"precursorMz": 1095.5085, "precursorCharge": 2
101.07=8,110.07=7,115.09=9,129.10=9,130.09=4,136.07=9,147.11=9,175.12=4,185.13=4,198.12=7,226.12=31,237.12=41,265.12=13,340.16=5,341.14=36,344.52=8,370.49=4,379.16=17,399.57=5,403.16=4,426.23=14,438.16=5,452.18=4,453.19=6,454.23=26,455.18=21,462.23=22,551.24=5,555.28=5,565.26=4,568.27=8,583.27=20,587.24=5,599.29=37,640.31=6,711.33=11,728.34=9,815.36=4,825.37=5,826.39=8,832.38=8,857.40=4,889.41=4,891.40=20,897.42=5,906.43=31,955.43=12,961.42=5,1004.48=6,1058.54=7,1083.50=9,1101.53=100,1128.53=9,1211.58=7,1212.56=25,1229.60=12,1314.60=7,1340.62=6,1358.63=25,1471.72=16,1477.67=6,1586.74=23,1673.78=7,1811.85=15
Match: TYNPQDIEQPLYEHWEK (prob. 0.99)
Modifications: none | Molecular formula: C100H140N24O32 | Matched intensity: 82% | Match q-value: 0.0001 | Protein: Valine--tRNA ligase (valS, Q8XCB3) | Observed mass: 2189.002 Da
Fragment assignments:
  1101.53 y8
  237.12 a2
  599.29 y4
  341.14 PQD internal
  226.12 PQ internal
  906.43 y14++
  454.23 PQDI internal
  1212.56 y9-NH3
  1358.63 y10
  1586.74 y12
  462.23 y3
  455.18 NPQD internal
  891.40 y6
  583.27 PQDIE internal
  379.16 b3
  1471.72 y11
  1811.85 y14
  265.12 b2
  1229.60 y9
  711.33 PQDIEQ internal
  728.34 y5
  136.07 Y immonium
  129.10 y1-H2O
  147.11 y1
  101.07 Q immonium
  826.39 PLYEHW internal
  832.38 b7
  198.12 PQ-CO internal
  1211.58 y9-H2O
  110.07 H immonium
  1340.62 y10-H2O
  640.31 PLYEH internal
  453.19 EHW internal
  1004.48 y7
  961.42 b8
  340.16 NPQ internal
  587.24 b5-NH3
  897.42 y14-H2O++
  130.09 y1-NH3
  815.36 b7-NH3

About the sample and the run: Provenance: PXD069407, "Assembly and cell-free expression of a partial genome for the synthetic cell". A multicistronic plasmid carrying several genes relevant to a synthetic cell, forming a partial minimal genome, was expressed in the recombinant PURE cell-free system. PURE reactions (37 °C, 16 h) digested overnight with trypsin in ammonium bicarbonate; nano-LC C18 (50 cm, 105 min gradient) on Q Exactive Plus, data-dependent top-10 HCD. The sample: material: cell-free expression reaction (PURE system); time: 16 h at 37 °C; extract: tryptic digest. Enzymatic digestion was performed using trypsin.